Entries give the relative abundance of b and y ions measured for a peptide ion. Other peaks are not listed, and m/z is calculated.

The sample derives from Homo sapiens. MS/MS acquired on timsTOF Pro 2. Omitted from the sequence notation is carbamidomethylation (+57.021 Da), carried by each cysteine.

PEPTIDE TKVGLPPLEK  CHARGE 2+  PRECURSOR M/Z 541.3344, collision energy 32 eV
230.150	25	b2
276.155	17	y2
329.218	8	b3
386.240	3	b4
389.239	7	y3
486.292	29	y4
499.324	11	b5
583.345	100	y5
596.377	19	b6
696.429	12	y6
753.451	3	y7
806.513	22	b8
852.519	19	y8
980.614	16	y9

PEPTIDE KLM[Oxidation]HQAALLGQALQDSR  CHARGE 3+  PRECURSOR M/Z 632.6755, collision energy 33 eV
262.151	41	y2
327.673	15	b5^2
363.192	96	b6^2
377.178	43	y3
398.710	100	b7^2
455.252	52	b8^2
494.265	5	y9^2
505.237	40	y4
511.794	45	b9^2
526.281	62	b4
540.305	11	b10^2
604.334	59	b11^2
618.321	55	y5
639.853	20	b12^2
654.339	17	b5
689.358	62	y6
725.376	33	b6
796.413	30	b7
817.416	31	y7
817.938	14	b15^2
874.438	57	y8
909.497	5	b8
987.522	36	y9
1022.582	29	b9
1079.603	16	b10
1100.606	32	y10
1171.643	16	y11
1207.662	5	b11
1242.680	5	y12
1278.699	11	b12

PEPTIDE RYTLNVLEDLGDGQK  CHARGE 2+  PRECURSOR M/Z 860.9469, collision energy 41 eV
332.193	85	y3
447.220	7	y4
504.241	100	y5
534.303	42	b4
617.325	53	y6
648.346	31	b5
732.352	32	y7
747.415	39	b6
860.499	34	b7
861.395	43	y8
974.479	8	y9
989.541	44	b8
1073.547	17	y10
1104.568	62	b9
1187.590	33	y11
1217.652	24	b10
1274.674	20	b11
1389.701	50	b12
1446.722	15	b13
1574.781	17	b14

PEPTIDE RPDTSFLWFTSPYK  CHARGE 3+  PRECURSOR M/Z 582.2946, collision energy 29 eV
310.176	34	y2
369.188	4	b3
407.229	25	y3
494.261	27	y4
502.253	14	b8^2
557.268	25	b5
595.309	16	y5
704.336	100	b6
742.377	26	y6
746.361	29	y12^2
817.420	35	b7
928.456	32	y7
1003.500	29	b8

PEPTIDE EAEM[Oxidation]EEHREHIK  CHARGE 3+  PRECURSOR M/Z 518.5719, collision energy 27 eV
341.703	36	y5^2
410.233	100	y6^2
474.754	47	y7^2
539.275	20	y8^2
612.793	18	y9^2
647.759	7	b10^2
677.314	30	y10^2
682.399	40	y5

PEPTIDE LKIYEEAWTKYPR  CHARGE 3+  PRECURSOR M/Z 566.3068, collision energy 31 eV
242.186	100	b2
272.172	30	y2
355.270	84	b3
425.732	60	y6^2
435.235	26	y3
461.251	33	y7^2
525.772	68	y8^2
563.330	41	y4
567.795	61	b9^2
590.293	100	y9^2
647.376	25	b5
664.378	43	y5
671.825	41	y10^2
728.367	61	y11^2
761.901	54	b12^2
850.457	28	y6
921.494	40	y7
1050.537	62	y8
1179.579	11	y9
1262.678	14	b10
1342.643	24	y10

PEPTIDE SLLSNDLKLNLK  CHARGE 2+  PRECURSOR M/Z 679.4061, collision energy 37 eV
201.123	51	b2
260.197	25	y2
314.207	78	b3
374.240	33	y3
487.324	62	y4
615.419	100	y5
630.309	30	b6
728.503	61	y6
843.530	34	y7
957.573	59	y8
1044.605	95	y9
1098.615	52	b10
1157.689	29	y10
1211.699	13	b11

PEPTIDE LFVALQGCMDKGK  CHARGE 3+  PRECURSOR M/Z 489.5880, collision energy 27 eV
431.265	56	b4
518.749	100	y9^2
603.802	56	y11^2
738.327	26	y6
795.349	62	y7
923.407	82	y8
1036.491	28	y9
1107.529	59	y10

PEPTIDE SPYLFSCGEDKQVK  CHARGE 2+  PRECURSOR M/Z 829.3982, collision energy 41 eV
348.155	100	b3
374.240	20	y3
461.239	24	b4
502.335	16	y4
608.308	34	b5
617.362	20	y5
695.340	9	b6
746.404	8	y6
803.426	46	y7
963.456	11	y8
1041.435	41	b9
1050.488	18	y9
1156.462	33	b10
1197.557	74	y10
1412.615	18	b12
1473.704	20	y12

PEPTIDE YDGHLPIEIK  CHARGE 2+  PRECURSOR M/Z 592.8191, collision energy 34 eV
260.197	19	y2
279.098	7	b2
336.119	11	b3
389.239	23	y3
473.178	65	b4
502.324	13	y4
586.262	62	b5
599.376	100	y5
683.315	21	b6
712.460	66	y6
796.399	9	b7
849.519	3	y7
906.541	3	y8
925.441	15	b8
1021.568	3	y9
1038.526	4	b9

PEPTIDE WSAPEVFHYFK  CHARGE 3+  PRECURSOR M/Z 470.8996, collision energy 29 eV
294.181	31	y2
457.245	41	y3
485.245	100	y7^2
533.771	75	y8^2
594.303	14	y4
741.372	9	y5
840.440	14	y6
969.483	8	y7